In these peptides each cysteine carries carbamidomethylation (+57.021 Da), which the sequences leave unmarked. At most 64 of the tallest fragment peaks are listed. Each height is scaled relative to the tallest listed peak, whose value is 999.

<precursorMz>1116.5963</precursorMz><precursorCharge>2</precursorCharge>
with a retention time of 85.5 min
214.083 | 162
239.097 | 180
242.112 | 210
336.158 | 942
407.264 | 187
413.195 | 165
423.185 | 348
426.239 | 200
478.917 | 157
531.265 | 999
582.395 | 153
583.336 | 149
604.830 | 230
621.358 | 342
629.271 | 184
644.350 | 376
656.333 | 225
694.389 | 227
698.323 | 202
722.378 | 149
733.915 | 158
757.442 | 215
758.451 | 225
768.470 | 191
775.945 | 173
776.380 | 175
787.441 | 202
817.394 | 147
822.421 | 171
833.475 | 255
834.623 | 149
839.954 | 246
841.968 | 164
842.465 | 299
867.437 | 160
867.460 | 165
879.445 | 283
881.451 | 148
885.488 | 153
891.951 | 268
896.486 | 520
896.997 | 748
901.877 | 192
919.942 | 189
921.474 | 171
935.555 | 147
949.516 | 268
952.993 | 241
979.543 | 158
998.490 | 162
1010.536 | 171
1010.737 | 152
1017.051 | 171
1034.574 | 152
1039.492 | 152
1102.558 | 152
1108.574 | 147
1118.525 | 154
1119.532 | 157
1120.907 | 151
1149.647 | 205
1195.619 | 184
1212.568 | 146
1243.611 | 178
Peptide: DVPLTIKDPAVGFLETISPGY - weak, 60%
What each peak is: y3 (336.158), y4 (423.185), y8 (879.445), b9 (979.543), b11 (1149.647), b14^2 (733.915), b6-18 (621.358), b16-18^2 (839.954), b17-17^2 (896.997), b20-18^2 (1017.051), int SPG (242.112)

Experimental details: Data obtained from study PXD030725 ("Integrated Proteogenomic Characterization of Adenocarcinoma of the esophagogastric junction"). Sample organism: Homo sapiens. Sample details: material: esophagogastric junction tissue. Digestion of the proteins employed trypsin. Instrument of acquisition: autoflex.